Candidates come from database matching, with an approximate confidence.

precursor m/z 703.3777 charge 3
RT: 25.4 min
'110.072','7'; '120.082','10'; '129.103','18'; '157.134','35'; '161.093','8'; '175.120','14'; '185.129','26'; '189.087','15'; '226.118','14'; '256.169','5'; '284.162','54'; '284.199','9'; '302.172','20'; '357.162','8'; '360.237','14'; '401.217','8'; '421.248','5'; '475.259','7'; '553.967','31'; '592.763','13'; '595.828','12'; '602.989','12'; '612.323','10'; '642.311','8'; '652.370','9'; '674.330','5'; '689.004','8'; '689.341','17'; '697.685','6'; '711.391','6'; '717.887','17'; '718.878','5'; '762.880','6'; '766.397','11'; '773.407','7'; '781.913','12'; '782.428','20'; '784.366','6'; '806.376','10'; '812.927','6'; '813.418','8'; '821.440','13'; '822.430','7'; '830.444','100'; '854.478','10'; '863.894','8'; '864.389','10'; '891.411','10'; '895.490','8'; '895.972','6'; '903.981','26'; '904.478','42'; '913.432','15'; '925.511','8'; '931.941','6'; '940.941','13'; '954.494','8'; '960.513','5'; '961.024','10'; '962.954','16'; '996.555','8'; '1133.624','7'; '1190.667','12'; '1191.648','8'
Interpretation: STIFPQMIGHTLAVHDGRK [50%]; or STIFPQMIGHTIAVHDGRK [50%]
Neutral mass: 2107.111 Da
Fragment annotation for the leading candidate:
'110.072','7' immonium H; '120.082','10' immonium F; '129.103','18' y1-H2O; '157.134','35' int LA-CO; '161.093','8' a2; '175.120','14' ?; '185.129','26' int LA; '189.087','15' b2; '226.118','14' int PQ; '256.169','5' ?; '284.162','54' b3-H2O; '284.199','9' int LAV; '302.172','20' b3; '357.162','8' int PQM; '360.237','14' y3; '401.217','8' ?; '421.248','5' ?; '475.259','7' y4; '553.967','31' ?; '592.763','13' ?; '595.828','12' y11²⁺; '602.989','12' y16³⁺; '612.323','10' y5; '642.311','8' ?; '652.370','9' y12²⁺; '674.330','5' ?; '689.004','8' ?; '689.341','17' ?; '697.685','6' ?; '711.391','6' y6; '717.887','17' y13²⁺; '718.878','5' ?; '762.880','6' ?; '766.397','11' ?; '773.407','7' y14-NH3²⁺; '781.913','12' y14²⁺; '782.428','20' y7; '784.366','6' ?; '806.376','10' ?; '812.927','6' ?; '813.418','8' ?; '821.440','13' y15-H2O²⁺; '822.430','7' ?; '830.444','100' y15²⁺; '854.478','10' ?; '863.894','8' ?; '864.389','10' ?; '891.411','10' ?; '895.490','8' ?; '895.972','6' ?; '903.981','26' y16²⁺; '904.478','42' y16²⁺ iso1; '913.432','15' ?; '925.511','8' ?; '931.941','6' ?; '940.941','13' ?; '954.494','8' ?; '960.513','5' y17²⁺; '961.024','10' ?; '962.954','16' ?; '996.555','8' y9; '1133.624','7' y10; '1190.667','12' ?; '1191.648','8' ?

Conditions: Sample: Desulfofundulus sp. TPOSR. Recorded for this sample: strain: TPOSR (DSM 110707); genome: GCF_011393055.1; material: cells; treatment: lactate (20 mM) as electron donor; time: mid-exponential phase. Enzymatic digestion was performed using trypsin. Instrument = Orbitrap Exploris 480; fragmentation = HCD.